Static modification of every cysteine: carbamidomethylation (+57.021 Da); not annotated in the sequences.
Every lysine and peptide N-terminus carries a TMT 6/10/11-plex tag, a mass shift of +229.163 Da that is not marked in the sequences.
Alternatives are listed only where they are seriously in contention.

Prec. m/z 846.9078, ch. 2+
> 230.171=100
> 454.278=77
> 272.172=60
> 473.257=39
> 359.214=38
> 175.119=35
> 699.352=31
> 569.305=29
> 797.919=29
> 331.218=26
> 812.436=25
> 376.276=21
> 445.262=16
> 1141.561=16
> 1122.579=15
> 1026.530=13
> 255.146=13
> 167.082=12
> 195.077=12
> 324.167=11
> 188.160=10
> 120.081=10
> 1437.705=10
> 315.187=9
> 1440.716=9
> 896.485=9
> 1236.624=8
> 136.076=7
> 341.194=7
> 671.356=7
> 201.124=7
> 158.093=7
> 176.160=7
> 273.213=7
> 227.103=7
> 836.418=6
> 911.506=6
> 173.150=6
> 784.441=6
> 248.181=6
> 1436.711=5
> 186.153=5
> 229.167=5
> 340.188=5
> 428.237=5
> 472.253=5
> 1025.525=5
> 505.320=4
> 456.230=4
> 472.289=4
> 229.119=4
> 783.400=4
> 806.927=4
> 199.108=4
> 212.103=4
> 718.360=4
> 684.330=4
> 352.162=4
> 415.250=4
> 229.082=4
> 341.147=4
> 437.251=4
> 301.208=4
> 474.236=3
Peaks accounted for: 175.119: y1+ | 272.172: y2+ | 359.214: b1+ | 473.257: b2+ | 699.352: b4+ | 812.436: b5+ | 911.506: b6+ | 1026.530: b7+ | 1141.561: b8+ | 158.093: y1-NH3+ | 255.146: y2-NH3+ | 341.194: y3-H3PO4+ | 454.278: y4-H3PO4+ | 569.305: y5-H3PO4+ | 684.330: y6-H3PO4+ | 783.400: y7-H3PO4+ | 896.485: y8-H3PO4+ | 1025.525: y9-H3PO4+ | 1122.579: y10-H3PO4+ | 456.230: b2-NH3+ | 1236.624: b9-H2O+ | 331.218: a1+ | 445.262: a2+ | 671.356: a4+ | 784.441: a5+ | 797.919: prec-H3PO4++ | 199.108: internal-PE-CO | 201.124: internal-DL-CO | 212.103: internal-NP | 227.103: internal-PE | 229.119: internal-DL | 340.188: internal-PEL | 341.147: internal-NPE | 230.171: whole tag
Putative peptide: ENPELVDDLS[Phospho]PR
How sure: near certain
Alternative assignments: nothing close
Monoisotopic mass: 1691.7970 Da; Precursor mass error: +2.4 ppm; Share of listed intensity explained: 76%; Bonds covered: 9 of 11; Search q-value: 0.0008; Source protein: Protein piccolo (Pclo, Q9QYX7); Residues: 1430-1441; Protein's organism: Mus musculus; Order not shown by the fragments: P3-E4, L9-S10

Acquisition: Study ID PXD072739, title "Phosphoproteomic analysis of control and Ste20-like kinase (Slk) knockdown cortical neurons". Source species: Mus musculus. The study asks which phosphorylation sites in mouse cortical neurons depend on the kinase SLK. Cultured neurons were transduced with control or shRNA against Slk lentivirus (5 replicates each), TMT10plex-labelled, combined, phospho-enriched and fractionated, so each run holds all conditions mixed. Sample conditions: material: cultured cortical neurons; time: 14-15 days in vitro; medium: Basal Medium Eagle with B-27, FBS, glucose, L-glutamine; extract: phosphopeptide enrichment; mixed conditions: control vector (channels 126-128C) and Slk knockdown shRNA (channels 129N-131). Digest: trypsin. The fragmentation method was HCD, and the measurements were made on Q Exactive.